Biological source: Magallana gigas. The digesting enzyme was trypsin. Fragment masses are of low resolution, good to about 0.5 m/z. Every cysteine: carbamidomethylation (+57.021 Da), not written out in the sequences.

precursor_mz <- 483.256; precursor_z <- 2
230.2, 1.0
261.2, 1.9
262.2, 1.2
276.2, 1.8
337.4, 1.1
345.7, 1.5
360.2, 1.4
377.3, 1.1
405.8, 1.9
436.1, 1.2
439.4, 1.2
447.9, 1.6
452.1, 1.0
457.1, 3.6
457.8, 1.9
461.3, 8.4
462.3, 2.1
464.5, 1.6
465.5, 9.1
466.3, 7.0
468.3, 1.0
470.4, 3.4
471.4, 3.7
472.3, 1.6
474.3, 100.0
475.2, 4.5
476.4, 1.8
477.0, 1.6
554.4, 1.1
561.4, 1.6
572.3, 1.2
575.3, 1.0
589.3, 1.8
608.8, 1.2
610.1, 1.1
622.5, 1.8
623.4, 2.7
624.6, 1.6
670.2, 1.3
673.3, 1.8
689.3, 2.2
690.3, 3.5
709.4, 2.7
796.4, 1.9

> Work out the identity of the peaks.
461.3 y_4; 690.3 y_6; 474.3 precursor-H2O++; 462.3 y_4 iso1

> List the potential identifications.
QFTQSLNK
Assignment confidence: 98%
Runners-up: none close

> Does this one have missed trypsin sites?
Zero.